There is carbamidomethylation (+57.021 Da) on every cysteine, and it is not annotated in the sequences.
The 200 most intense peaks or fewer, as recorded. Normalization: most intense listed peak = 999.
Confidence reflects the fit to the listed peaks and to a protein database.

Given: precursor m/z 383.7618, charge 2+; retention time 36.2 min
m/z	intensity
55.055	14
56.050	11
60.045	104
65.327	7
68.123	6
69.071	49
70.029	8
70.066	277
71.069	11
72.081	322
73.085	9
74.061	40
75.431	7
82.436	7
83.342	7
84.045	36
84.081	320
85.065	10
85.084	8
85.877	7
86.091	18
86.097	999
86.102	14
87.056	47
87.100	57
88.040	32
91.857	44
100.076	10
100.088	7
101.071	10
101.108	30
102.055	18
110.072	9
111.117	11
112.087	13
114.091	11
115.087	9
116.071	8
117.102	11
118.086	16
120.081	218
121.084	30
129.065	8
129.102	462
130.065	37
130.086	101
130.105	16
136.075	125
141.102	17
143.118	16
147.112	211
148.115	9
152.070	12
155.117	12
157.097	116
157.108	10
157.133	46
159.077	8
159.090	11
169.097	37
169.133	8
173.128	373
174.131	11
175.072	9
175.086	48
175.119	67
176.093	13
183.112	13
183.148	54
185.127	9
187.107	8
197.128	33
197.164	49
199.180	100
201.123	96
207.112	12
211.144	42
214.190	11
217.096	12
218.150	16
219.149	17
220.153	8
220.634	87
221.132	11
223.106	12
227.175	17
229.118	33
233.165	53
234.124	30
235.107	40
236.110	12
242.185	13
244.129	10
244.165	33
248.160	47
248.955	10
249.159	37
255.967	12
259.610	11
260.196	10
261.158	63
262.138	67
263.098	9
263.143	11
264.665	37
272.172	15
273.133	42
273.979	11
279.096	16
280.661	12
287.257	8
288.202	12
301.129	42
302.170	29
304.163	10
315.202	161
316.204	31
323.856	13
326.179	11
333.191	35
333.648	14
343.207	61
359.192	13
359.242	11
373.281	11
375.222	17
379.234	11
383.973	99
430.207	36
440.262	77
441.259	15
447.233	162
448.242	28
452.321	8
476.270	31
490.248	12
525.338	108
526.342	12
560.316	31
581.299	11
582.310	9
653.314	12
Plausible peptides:
1. KLPLPAK (0.85)
Mods: none
Formula: C37H67N9O8
Error: -2.9 ppm
Intensity explained: 42%
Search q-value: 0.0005
Organism: Saccharomyces cerevisiae
Assigned peaks:
| m/z | ion |
|---|---|
| 147.112 | y1 |
| 218.150 | y2 |
| 315.202 | y3 |
| 525.338 | y5 |
| 242.185 | b2 |
| 452.321 | b4 |
| 129.102 | y1-H2O |
| 130.086 | y1-NH3 |
| 201.123 | y2-NH3 |
| 101.108 | a1 |
| 214.190 | a2 |
| 379.234 | internal-PLPA |
| 70.066 | immonium P |
| 84.081 | immonium K-NH3 |
| 86.097 | immonium L/I |
| 71.069 | immonium P M+1 |
| 85.084 | immonium K-NH3 M+1 |
| 87.100 | immonium L/I M+1 |
| 130.105 | y1-H2O M+1 |
| 148.115 | y1 M+1 |
| 316.204 | y3 M+1 |
| 526.342 | y5 M+1 |

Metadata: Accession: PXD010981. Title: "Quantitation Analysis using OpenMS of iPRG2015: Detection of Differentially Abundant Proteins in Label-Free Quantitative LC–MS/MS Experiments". Material from Saccharomyces cerevisiae was analysed. Sample details: strain: S288c (ATCC 204508); material: tryptic digest of whole cells with spiked-in protein digests; spike-in mixture: sample 1. Peptides were produced with trypsin as the protease. Instrument and fragmentation method: Q Exactive, HCD.